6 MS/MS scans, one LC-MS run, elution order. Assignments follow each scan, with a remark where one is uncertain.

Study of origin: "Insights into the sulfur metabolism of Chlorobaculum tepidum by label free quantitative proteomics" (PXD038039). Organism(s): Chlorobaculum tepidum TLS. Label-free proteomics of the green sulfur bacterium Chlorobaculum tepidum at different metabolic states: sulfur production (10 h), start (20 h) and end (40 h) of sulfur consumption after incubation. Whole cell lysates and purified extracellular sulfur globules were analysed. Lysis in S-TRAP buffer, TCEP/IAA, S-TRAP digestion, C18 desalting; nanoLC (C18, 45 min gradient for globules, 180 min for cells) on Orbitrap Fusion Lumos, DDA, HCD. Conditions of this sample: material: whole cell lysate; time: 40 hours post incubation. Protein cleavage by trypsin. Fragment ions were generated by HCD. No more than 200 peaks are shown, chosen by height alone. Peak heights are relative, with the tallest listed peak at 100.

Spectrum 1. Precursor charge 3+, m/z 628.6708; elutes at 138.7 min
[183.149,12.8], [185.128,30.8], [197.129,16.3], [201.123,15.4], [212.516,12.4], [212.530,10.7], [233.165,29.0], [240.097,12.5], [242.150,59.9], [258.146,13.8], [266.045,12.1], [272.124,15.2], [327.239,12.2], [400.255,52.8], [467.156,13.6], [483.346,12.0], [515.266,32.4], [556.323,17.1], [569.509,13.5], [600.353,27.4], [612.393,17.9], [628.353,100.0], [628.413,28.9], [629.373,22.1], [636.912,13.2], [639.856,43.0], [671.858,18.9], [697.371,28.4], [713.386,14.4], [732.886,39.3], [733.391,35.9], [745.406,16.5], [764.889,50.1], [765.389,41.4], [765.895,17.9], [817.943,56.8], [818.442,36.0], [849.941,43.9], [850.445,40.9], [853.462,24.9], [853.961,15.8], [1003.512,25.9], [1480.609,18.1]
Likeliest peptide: LAGIADAFLM(ox)HDRPIAR selected as M+1
How sure: high, 85%
Identified fragments: [(612.39, "y5+"), (671.86, "y11++"), (764.89, "y13++ +AD"), (849.94, "y15++ +GI"), (185.13, "b2+ +LA"), (242.15, "b3+ +G"), (639.86, "y11-CH4SO++"), (732.89, "y13-CH4SO++"), (817.94, "y15-CH4SO++"), (733.39, "y13-CH4SO++ isotope"), (765.39, "y13++ isotope"), (765.90, "y13++ 2nd isotope"), (818.44, "y15-CH4SO++ isotope"), (850.45, "y15++ isotope")]

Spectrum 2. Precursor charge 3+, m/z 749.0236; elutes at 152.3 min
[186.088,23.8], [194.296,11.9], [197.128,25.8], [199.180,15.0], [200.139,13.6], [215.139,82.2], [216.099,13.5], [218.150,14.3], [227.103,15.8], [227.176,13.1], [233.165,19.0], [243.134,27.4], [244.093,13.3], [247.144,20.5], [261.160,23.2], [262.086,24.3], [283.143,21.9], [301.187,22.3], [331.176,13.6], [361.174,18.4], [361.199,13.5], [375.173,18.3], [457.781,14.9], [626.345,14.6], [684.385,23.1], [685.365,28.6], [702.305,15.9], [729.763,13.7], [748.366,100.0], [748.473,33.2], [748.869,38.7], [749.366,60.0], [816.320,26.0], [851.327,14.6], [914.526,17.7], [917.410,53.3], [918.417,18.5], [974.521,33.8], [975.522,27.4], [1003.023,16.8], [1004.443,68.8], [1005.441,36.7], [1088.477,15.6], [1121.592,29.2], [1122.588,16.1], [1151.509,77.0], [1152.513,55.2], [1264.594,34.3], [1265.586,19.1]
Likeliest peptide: EIANEYFLLFSGGSDYHGPK selected as M+1
How sure: high, 85%
Identified fragments: [(301.19, "y3+ +GPK"), (917.41, "y9+"), (1004.44, "y10+ +S"), (1151.51, "y11+ +F"), (1264.59, "y12+ +L"), (243.13, "b2+ +EI"), (702.31, "b6-H2O+"), (215.14, "a2+"), (918.42, "y9+ isotope"), (1005.44, "y10+ isotope"), (1152.51, "y11+ isotope"), (1265.59, "y12+ isotope")]

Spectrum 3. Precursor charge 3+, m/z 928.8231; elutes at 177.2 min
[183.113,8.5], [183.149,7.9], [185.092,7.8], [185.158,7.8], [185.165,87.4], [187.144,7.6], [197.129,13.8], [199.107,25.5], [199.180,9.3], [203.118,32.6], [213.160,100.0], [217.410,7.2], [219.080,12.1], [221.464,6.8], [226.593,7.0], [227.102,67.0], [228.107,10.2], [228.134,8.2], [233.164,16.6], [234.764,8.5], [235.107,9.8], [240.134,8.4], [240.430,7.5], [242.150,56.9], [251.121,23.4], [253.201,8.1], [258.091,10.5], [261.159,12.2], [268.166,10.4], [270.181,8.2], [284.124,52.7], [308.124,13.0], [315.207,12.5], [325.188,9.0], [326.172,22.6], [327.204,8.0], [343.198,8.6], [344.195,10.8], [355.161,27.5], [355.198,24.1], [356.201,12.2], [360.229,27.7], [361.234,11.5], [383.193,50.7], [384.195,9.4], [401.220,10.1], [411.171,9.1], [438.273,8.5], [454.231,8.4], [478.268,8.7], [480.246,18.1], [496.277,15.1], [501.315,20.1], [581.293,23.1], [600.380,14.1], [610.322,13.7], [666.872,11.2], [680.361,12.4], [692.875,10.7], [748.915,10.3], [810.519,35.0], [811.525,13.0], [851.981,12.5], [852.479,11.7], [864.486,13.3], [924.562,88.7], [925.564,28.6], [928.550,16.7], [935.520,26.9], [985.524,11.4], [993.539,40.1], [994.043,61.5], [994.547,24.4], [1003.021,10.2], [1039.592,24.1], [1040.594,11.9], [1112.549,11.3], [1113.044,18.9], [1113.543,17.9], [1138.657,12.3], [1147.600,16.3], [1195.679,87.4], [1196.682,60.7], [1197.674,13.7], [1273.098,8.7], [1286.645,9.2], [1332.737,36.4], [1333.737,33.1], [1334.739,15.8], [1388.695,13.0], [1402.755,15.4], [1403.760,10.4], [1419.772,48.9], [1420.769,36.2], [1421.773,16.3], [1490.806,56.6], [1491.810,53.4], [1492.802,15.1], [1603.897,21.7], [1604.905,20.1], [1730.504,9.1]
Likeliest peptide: VLFMSGYPADVIASHGVDNPLVNVIR selected as M+1
How sure: very high, 99%
Identified fragments: [(501.32, "y4+"), (600.38, "y5+ +V"), (810.52, "y7+ +PL"), (924.56, "y8+ +N"), (1039.59, "y9+ +D"), (1138.66, "y10+ +V"), (1195.68, "y11+ +G"), (1332.74, "y12+ +H"), (666.87, "y12++"), (1419.77, "y13+ +S"), (1490.81, "y14+ +A"), (1603.90, "y15+ +I"), (851.98, "y16++ +V"), (993.54, "y19++ +PAD"), (213.16, "b2+ +VL"), (360.23, "b3+ +F"), (1402.76, "y13-NH3+"), (185.17, "a2+"), (219.08, "int. MS"), (233.16, "int. LF-CO"), (261.16, "int. LF"), (284.12, "int. PAD"), (308.12, "int. SGY"), (325.19, "int. NPL"), (327.20, "int. LVN"), (383.19, "int. PADV"), (496.28, "int. PADVI"), (361.23, "b3+ isotope"), (384.20, "int. PADV isotope"), (811.53, "y7+ isotope"), (852.48, "y16++ isotope"), (925.56, "y8+ isotope"), (994.04, "y19++ isotope"), (994.55, "y19++ 2nd isotope"), (1040.59, "y9+ isotope"), (1196.68, "y11+ isotope"), (1333.74, "y12+ isotope"), (1334.74, "y12+ 2nd isotope"), (1403.76, "y13-NH3+ isotope"), (1420.77, "y13+ isotope"), (1421.77, "y13+ 2nd isotope"), (1491.81, "y14+ isotope"), (1492.80, "y14+ 2nd isotope"), (1604.91, "y15+ isotope")]

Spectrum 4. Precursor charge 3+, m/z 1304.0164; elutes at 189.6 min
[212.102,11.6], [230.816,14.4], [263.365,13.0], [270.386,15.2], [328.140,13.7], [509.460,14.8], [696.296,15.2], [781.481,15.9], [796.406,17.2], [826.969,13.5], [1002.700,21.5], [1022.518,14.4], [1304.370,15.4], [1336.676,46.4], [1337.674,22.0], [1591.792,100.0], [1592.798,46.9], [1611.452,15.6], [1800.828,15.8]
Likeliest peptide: LLLLGAEAVAQGAIDAGLSGVYAYPGTPSTEITEYIQR selected as M+2
How sure: low, 60%
Identified fragments: [(1336.68, "y11+"), (1591.79, "y14+ +PGT"), (796.41, "y14++"), (781.48, "b8+"), (1337.67, "y11+ isotope"), (1592.80, "y14+ isotope")]

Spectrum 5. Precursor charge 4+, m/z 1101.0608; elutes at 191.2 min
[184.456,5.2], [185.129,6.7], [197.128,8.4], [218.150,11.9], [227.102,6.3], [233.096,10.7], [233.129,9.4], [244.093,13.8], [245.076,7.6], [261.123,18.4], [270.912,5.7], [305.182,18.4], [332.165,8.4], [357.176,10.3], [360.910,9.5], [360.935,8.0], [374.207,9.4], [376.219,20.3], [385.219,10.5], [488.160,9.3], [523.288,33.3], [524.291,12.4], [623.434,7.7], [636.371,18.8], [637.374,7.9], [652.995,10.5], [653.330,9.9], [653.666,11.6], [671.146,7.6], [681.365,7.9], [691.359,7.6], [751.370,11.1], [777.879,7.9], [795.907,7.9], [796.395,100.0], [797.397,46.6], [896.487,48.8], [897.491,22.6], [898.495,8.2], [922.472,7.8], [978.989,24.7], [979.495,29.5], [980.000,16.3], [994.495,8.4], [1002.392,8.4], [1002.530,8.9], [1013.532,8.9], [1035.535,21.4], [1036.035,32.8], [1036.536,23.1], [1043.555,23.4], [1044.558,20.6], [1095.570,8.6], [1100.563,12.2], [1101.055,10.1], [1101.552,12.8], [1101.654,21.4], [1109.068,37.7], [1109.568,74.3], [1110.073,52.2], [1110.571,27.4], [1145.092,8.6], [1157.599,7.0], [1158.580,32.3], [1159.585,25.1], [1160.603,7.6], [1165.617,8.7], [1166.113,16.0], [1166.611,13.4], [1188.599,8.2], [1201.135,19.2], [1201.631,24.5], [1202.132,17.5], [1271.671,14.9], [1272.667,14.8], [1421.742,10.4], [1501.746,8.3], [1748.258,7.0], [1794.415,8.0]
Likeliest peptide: IDRPQADPEKVHDQVLDLFIALGADEDQLDFPYIFASAK selected as M+1
How sure: high, 90%
Identified fragments: [(218.15, "y2+ +AK"), (305.18, "y3+ +S"), (376.22, "y4+ +A"), (523.29, "y5+ +F"), (636.37, "y6+ +I"), (896.49, "y8+ +PY"), (1043.56, "y9+ +F"), (1158.58, "y10+ +D"), (1271.67, "y11+ +L"), (385.22, "b3+ +IDR"), (681.37, "b6+ +PQA"), (796.40, "b7+ +D"), (1501.75, "b13+"), (751.37, "b13++"), (978.99, "b17++"), (653.00, "b17+++"), (1035.54, "b18++ +L"), (1109.07, "b19++ +F"), (1165.62, "b20++ +I"), (1201.14, "b21++ +A"), (691.36, "y12-H2O++"), (1794.42, "y32-NH3++"), (233.13, "b4-NH3++"), (185.13, "int. IA"), (227.10, "int. PE"), (244.09, "int. DQ"), (245.08, "int. DE"), (261.12, "int. PY"), (357.18, "int. DQL"), (374.21, "int. PYI"), (488.16, "int. DEDQ"), (524.29, "y5+ isotope"), (637.37, "y6+ isotope"), (653.33, "b17+++ isotope"), (653.67, "b17+++ 2nd isotope"), (797.40, "b7+ isotope"), (897.49, "y8+ isotope"), (898.50, "y8+ 2nd isotope"), (979.50, "b17++ isotope"), (980.00, "b17++ 2nd isotope"), (1036.04, "b18++ isotope"), (1036.54, "b18++ 2nd isotope"), (1044.56, "y9+ isotope"), (1109.57, "b19++ isotope"), (1110.07, "b19++ 2nd isotope"), (1110.57, "b19++ 3rd isotope"), (1159.59, "y10+ isotope"), (1166.11, "b20++ isotope"), (1166.61, "b20++ 2nd isotope"), (1201.63, "b21++ isotope"), (1202.13, "b21++ 2nd isotope"), (1272.67, "y11+ isotope")]

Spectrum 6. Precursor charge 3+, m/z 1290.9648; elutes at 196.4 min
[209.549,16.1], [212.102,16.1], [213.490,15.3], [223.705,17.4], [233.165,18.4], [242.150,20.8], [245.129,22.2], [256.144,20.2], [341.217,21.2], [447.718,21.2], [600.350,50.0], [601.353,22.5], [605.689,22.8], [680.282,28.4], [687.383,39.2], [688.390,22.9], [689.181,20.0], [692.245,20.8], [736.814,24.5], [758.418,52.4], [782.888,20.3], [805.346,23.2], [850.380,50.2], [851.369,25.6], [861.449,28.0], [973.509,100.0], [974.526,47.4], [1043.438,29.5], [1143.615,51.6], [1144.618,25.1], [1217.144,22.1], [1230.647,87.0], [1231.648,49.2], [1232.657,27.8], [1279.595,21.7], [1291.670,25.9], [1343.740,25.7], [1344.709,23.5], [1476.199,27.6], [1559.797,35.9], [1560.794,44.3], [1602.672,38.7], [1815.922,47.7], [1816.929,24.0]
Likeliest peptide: YKSN(deam)GESFEIEADMVVAAIGQATDLSGLGSAASGPWLK
How sure: moderate, 75%
Identified fragments: [(600.35, "y5+"), (687.38, "y6+ +S"), (758.42, "y7+ +A"), (973.51, "y10+ +GSA"), (1143.62, "y12+ +GL"), (1230.65, "y13+ +S"), (1343.74, "y14+ +L"), (1559.80, "y16+ +TD"), (1815.92, "y19+ +GQA"), (680.28, "b6+"), (1043.44, "b9+ +SFE"), (1602.67, "b14+"), (851.37, "b15++ +V"), (242.15, "int. VAA"), (341.22, "int. VVAA"), (601.35, "y5+ isotope"), (688.39, "y6+ isotope"), (1144.62, "y12+ isotope"), (1231.65, "y13+ isotope"), (1232.66, "y13+ 2nd isotope"), (1560.79, "y16+ isotope"), (1816.93, "y19+ isotope")]